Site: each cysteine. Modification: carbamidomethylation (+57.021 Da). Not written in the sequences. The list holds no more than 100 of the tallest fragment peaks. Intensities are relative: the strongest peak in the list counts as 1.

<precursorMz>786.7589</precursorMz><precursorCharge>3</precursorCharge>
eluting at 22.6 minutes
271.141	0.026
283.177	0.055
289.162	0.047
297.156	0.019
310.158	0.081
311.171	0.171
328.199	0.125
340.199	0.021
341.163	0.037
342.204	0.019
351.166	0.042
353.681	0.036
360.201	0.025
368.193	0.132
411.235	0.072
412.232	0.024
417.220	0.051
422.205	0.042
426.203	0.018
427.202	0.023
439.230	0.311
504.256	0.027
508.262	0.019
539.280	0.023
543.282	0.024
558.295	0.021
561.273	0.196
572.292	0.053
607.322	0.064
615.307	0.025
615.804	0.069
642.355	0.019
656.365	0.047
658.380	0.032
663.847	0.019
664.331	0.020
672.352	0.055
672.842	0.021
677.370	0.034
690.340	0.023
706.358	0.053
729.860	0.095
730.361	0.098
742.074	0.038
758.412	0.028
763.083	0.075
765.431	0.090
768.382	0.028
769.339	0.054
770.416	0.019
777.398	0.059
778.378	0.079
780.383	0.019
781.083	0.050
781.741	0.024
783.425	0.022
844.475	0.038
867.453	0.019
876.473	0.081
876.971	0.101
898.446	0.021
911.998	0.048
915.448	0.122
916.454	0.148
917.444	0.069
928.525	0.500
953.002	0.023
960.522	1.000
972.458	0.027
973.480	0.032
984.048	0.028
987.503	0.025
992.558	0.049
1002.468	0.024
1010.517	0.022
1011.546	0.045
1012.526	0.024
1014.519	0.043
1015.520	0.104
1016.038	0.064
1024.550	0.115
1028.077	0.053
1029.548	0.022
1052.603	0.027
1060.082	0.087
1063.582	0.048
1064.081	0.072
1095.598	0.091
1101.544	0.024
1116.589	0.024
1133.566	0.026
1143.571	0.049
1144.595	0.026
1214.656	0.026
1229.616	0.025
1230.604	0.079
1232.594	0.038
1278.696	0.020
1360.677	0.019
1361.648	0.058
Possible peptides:
  APAAQPAPGVRPEPTVLPLSSM[Oxidation]R (probable)
Modified residues: oxidation on M22 | Formula: C103H172N30O31S | Precursor error: +1.0 ppm | Intensity explained: 54% | Source protein: Acetyltransferase component of pyruvate dehydrogenase complex (pdhC, Q1D8Y6) | Residues: 292-314 | Measured neutral mass: 2357.255 Da | Stretches of unproven order: P8-E13, P14-V16, P18-R23
Annotated peaks: [(271.141, "AAQ internal"), (283.177, "a4"), (297.156, "AQP internal"), (311.171, "b4"), (353.681, "y6(2+)"), (368.193, "PAAQ internal"), (411.235, "a5"), (422.205, "b5-NH3"), (439.230, "b5"), (607.322, "b7"), (642.355, "y6-CH4SO"), (706.358, "y6"), (763.083, "y22(3+)"), (770.416, "b16(2+)"), (781.083, "precursor-NH3(3+)"), (844.475, "y16-CH4SO(2+)"), (876.473, "y16(2+)"), (876.971, "y16(2+) M+1"), (911.998, "y17(2+)"), (928.525, "y18-CH4SO(2+)"), (960.522, "y18(2+)"), (992.558, "y19-CH4SO(2+)"), (1016.038, "y19-NH3(2+)"), (1024.550, "y19(2+)"), (1028.077, "y20-CH4SO(2+)"), (1052.603, "y10-CH4SO"), (1060.082, "y20(2+)"), (1063.582, "y21-CH4SO(2+)"), (1064.081, "y21-CH4SO(2+) M+1"), (1095.598, "y21(2+)"), (1116.589, "y10"), (1278.696, "y12-CH4SO")]

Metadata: Sample species: Myxococcus xanthus. The study asks how the diguanylate cyclase DmxA is recruited to the cell division site in Myxococcus xanthus and how its cytokinesis-timed c-di-GMP burst yields phenotypically similar daughter cells. Proximity labelling with miniTurbo-tagged baits (DmxA, FtsK) versus an sfGFP-miniTurbo control was used in cephalexin-treated cells to find divisome partners. The sample: material: cells; treatment: biotin 100 µM and cephalexin 35 µg/ml; time: 4 h; medium: 1% CTT liquid medium; extract: streptavidin enrichment of biotinylated proteins, on-bead tryptic digest. The digest was prepared with trypsin. Note that the data were acquired on Orbitrap Exploris 480 with HCD fragmentation.